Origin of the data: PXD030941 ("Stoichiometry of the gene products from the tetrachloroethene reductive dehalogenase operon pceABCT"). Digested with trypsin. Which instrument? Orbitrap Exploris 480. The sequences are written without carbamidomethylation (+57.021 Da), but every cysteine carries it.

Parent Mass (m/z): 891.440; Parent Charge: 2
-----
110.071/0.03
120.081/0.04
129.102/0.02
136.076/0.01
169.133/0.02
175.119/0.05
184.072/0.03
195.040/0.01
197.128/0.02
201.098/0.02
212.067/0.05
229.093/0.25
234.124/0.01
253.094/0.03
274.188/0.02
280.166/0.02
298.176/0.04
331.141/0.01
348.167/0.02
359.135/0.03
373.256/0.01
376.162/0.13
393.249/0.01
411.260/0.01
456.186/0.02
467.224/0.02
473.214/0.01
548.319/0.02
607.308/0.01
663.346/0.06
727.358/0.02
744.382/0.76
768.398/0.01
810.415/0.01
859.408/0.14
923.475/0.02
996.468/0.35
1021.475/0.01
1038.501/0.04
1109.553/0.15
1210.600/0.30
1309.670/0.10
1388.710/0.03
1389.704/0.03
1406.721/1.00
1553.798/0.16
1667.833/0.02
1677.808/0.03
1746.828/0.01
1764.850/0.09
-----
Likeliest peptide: NNFPVTLHDPCNVVR
Match probability: 0.99
Alternative assignments: none in contention
Modifications: only the fixed ones | Calculated monoisotopic mass: 1780.8679 Da | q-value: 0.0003 | Neutral mass: 1780.865 Da | Order not fixed by the main ion series: P10-N12
Identified fragments:
175.119	y1 +R
274.188	y2 +V
373.256	y3 +V
744.382	y6 +PCN
859.408	y7 +D
996.468	y8 +H
1109.553	y9 +L
1210.600	y10 +T
1309.670	y11 +V
1406.721	y12 +P
1553.798	y13 +F
1667.833	y14 +N
229.093	b2 +NN
376.162	b3 +F
473.214	b4 +P
923.475	b8
1038.501	b9 +D
727.358	y6-17
1388.710	y12-18
1389.704	y12-17
212.067	b2-17
359.135	b3-17
456.186	b4-17
768.398	b7-18
1021.475	b9-17
201.098	a2
348.167	a3
169.133	int. PV-28
197.128	int. PV
253.094	int. HD
280.166	int. PVT-18
298.176	int. PVT
411.260	int. PVTL
467.224	int. TLHD
548.319	int. PVTLH
663.346	int. PVTLHD
110.071	imm H
120.081	imm F